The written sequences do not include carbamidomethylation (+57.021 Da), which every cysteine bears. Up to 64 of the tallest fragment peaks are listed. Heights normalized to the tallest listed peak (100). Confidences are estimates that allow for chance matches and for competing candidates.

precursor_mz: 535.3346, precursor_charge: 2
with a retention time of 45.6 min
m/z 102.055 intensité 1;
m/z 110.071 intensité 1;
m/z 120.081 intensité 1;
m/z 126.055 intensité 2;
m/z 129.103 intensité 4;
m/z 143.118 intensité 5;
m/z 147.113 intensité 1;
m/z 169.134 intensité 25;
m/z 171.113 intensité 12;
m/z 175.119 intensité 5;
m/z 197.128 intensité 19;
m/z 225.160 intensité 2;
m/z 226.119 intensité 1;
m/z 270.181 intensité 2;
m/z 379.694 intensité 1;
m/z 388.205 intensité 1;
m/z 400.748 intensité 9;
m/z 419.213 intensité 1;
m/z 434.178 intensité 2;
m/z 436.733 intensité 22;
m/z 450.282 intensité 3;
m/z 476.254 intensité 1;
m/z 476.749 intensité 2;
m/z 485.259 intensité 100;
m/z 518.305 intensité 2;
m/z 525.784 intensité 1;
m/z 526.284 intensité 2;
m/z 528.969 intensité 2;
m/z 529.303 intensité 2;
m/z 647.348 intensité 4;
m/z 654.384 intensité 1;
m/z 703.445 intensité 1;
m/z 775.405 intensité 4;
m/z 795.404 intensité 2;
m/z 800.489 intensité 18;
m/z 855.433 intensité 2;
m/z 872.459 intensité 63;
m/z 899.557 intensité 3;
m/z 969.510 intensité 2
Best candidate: AVVPESVLKK (very likely)
Molecular formula: C49H88N12O14; Theoretical neutral mass: 1068.6543 Da; Precursor error: +0.3 ppm; Intensity explained: 18%; Bond coverage: 3 of 9; Order taken from the database: A1-V2, P4-K9
Explained peaks: 102.055 immonium E, 129.103 y1-H2O, 143.118 a2, 147.113 y1, 171.113 b2, 270.181 b3, 400.748 y7(2+), 450.282 y8(2+), 800.489 y7, 899.557 y8

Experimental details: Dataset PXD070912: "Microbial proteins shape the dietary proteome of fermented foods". Sample conditions: material: tempeh; extract: SDS lysate, S-Trap tryptic peptides. Protein digestion was performed with trypsin. Fragmentation by HCD; spectra measured on Orbitrap Exploris 480.